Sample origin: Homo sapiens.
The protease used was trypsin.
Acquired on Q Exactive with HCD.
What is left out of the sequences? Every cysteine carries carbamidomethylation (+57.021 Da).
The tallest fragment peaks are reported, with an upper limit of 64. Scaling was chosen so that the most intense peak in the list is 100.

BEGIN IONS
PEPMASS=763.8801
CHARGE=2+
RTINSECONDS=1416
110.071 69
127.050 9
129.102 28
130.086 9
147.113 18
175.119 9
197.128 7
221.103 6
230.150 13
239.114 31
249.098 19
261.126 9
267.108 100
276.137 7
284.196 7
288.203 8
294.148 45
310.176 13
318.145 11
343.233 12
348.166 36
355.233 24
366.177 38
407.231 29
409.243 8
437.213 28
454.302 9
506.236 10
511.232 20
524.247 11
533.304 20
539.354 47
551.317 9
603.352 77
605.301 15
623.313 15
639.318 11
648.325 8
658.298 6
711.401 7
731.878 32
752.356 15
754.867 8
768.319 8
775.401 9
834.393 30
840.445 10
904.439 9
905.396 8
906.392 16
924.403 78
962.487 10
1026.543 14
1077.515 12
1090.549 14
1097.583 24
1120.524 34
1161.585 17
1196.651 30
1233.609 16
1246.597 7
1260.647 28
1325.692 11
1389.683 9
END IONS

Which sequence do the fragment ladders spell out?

A neutral mass of 1525.746 Da follows from the precursor at m/z 763.8801 with charge 2+.

y ladder, starting at 19.018 for water plus a proton, read from the C-terminus:
y1 147.113: +128.095 = K
y2 294.148: +147.035 = M(+15.99)
y3 407.231: +113.083 = L/I
y5 603.352: +196.121 = a mass that would fit P + V
y7 775.401: +172.049 = a mass that would fit D + G
y8 904.439: +129.038 = E
y10 1090.549: +186.110 = a mass that would fit S + V
y11 1161.585: +71.036 = A
y12 1260.647: +99.062 = V
y13 1389.683: +129.036 = E
Subtract the last y ion from the whole peptide (MH+): 137.07 = H

b-ion ladder, read starting at the N-terminus, from a single proton (1.007):
b2 267.108: +266.101 = a mass that would fit E + H
b3 366.177: +99.069 = V
b4 437.213: +71.036 = A
b5 524.247: +87.034 = S
b6 623.313: +99.066 = V
b7 752.356: +129.043 = E
b9 924.403: +172.047 = a mass that would fit D + G
b11 1120.524: +196.121 = a mass that would fit P + V
b12 1233.609: +113.085 = L/I
MH+ less water exceeds the last b ion by 275.13, corresponding to a mass that would fit F + Q, or K + M(+15.99)

These steps get as far as HEVASVE[172.047][196.121]LM(ox)K, leaving the gaps open. Read L as L or I.

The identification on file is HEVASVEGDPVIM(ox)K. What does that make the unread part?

GD accounts for the 172.047 gap (calc. 172.048).
PV accounts for the 196.121 gap (calc. 196.121).
Calculated mass 1525.745 Da; observed 1525.746 Da.

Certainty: 99%
Annotation: {"imm. H": 110.071, "y1-H2O": 129.102, "y1-NH3": 130.086, "y1": 147.113, "int. PV": 197.128, "y2-CH4SO": 230.150, "a2": 239.114, "b2-H2O": 249.098, "int. IM(ox)": 261.126, "b2": 267.108, "y2-H2O": 276.137, "y2": 294.148, "y3-CH4SO": 343.233, "b3-H2O": 348.166, "b3": 366.177, "y3": 407.231, "b4": 437.213, "b5-H2O": 506.236, "b10(2+)": 511.232, "b5": 524.247, "y5-CH4SO": 539.354, "y5": 603.352, "b6-H2O": 605.301, "b6": 623.313, "y7-CH4SO": 711.401, "precursor-CH4SO(2+)": 731.878, "b7": 752.356, "precursor-H2O(2+)": 754.867, "y7": 775.401, "y8-CH4SO": 840.445, "y8": 904.439, "b9-H2O": 906.392, "b9": 924.403, "y10-CH4SO": 1026.543, "y10": 1090.549, "y11-CH4SO": 1097.583, "b11": 1120.524, "y11": 1161.585, "y12-CH4SO": 1196.651, "b12": 1233.609, "y12": 1260.647, "y13-CH4SO": 1325.692, "y13": 1389.683}